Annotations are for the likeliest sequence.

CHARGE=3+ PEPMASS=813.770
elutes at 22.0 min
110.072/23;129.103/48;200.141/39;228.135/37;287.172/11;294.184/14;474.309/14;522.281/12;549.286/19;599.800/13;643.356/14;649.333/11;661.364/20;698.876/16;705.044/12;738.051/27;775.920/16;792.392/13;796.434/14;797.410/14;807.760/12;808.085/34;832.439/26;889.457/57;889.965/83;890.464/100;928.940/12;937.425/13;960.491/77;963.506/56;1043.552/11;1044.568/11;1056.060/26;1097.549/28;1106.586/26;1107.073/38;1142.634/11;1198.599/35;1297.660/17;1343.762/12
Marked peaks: 110.072 (imm(H)), 200.141 (a2), 228.135 (b2), 287.172 (int TGK), 522.281 (b10++), 549.286 (y12++), 599.800 (y13++), 643.356 (b6-H2O), 649.333 (y14++), 661.364 (b6), 698.876 (y15++), 775.920 (b15++), 807.760 (precursor-H2O+++), 808.085 (precursor-NH3+++), 832.439 (y9), 889.457 (y10), 889.965 (y19++), 890.464 (y19++ M+1), 960.491 (y11), 963.506 (y20++), 1043.552 (b10), 1056.060 (y22++), 1097.549 (y12), 1106.586 (y23++), 1142.634 (b11), 1198.599 (y13), 1297.660 (y14)
Suggested sequence: NLTGKFPDAVVVTHAGGGNVTGTAR - 0.90
Modified residues: none
Molecular formula: C105H171N33O34
Share of listed intensity explained: 77%
Measured neutral mass: 2438.288 Da
Order not shown by the fragments: N1-L2, G4-K5, P7-V10, G17-R25

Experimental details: Biological source: Acididesulfobacillus acetoxydans. The sample: strain: DSM 29876; material: cells; medium: anoxic basal medium with glycerol and yeast extract; time: mid-exponential phase; treatment: sulfate as electron acceptor (20 mM sulfate). Protease for the digest: trypsin. Acquisition details: instrument Orbitrap Exploris 480, fragmentation HCD.